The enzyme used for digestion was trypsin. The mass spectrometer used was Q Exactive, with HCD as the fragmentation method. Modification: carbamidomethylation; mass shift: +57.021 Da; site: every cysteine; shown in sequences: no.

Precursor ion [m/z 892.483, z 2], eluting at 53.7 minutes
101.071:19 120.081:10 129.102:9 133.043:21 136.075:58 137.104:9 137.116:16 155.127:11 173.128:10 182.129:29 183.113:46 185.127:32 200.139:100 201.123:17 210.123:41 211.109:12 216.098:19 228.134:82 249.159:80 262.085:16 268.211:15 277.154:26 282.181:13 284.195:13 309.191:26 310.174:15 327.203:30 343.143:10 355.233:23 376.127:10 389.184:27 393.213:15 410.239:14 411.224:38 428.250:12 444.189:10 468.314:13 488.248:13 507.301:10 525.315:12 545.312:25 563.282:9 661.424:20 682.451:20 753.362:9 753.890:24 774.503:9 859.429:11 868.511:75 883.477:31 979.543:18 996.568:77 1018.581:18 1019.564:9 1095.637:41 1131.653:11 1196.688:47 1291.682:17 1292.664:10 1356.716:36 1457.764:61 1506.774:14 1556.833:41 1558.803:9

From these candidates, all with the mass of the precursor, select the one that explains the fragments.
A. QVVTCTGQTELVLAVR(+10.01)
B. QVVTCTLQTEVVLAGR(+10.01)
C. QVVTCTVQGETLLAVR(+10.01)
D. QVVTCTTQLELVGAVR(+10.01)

QVVTCTVQGETLLAVR(+10.01), choice C.

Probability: 0.99
Peak assignments:
mz,ion
101.071,a1
133.043,imm C(cam)
173.128,VT-CO internal
183.113,VT-H2O internal
185.127,y1
200.139,a2
201.123,VT internal
210.123,b2-H2O
211.109,b2-NH3
228.134,b2
262.085,TC internal
284.195,y2
309.191,b3-H2O
310.174,b3-NH3
327.203,b3
355.233,y3
410.239,b4-H2O
411.224,b4-NH3
428.250,b4
468.314,y4
682.451,y6
868.511,y8
883.477,precursor-H2O++
979.543,y9-NH3
996.568,y9
1095.637,y10
1196.688,y11
1356.716,y12
1457.764,y13
1556.833,y14